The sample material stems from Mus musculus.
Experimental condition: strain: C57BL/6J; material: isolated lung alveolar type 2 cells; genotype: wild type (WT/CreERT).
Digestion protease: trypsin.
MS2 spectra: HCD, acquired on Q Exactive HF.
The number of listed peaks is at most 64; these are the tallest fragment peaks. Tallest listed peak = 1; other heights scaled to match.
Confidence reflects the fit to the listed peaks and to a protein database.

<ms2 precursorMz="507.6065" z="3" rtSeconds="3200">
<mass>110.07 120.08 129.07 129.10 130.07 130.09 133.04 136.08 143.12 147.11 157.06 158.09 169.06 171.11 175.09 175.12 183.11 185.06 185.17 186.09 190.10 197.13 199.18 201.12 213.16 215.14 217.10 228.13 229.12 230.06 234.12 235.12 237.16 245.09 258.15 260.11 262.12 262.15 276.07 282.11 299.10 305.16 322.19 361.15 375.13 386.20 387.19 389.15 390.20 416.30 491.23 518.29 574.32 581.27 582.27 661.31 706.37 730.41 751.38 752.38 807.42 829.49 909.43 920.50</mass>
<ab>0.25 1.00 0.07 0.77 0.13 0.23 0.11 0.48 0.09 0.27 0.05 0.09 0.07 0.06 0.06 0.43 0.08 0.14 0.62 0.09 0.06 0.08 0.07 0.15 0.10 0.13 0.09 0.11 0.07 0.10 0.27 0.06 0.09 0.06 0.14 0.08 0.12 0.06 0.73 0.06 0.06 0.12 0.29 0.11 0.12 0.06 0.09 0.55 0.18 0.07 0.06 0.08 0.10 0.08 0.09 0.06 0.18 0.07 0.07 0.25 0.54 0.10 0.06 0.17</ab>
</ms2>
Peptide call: LVC(+57.02)DLITSTKNEK [secure, 99%]
PTMs: carbamidomethylation on C3
Calculated monoisotopic mass: 1519.7916 Da
Share of listed intensity explained: 36%
Cleavages seen: 7 of 12
Neutral mass: 1519.798 Da
Identified fragments:
m/z 147.11: y(1)
m/z 390.20: y(3)
m/z 518.29: y(4)
m/z 706.37: y(6)
m/z 807.42: y(7)
m/z 920.50: y(8)
m/z 213.16: b(2)
m/z 129.10: y(1)-H2O
m/z 130.09: y(1)-NH3
m/z 258.15: y(2)-H2O
m/z 185.17: a(2)
m/z 375.13: internal VC(+57.02)D
m/z 389.15: internal C(+57.02)DL
m/z 133.04: imm. C(cam)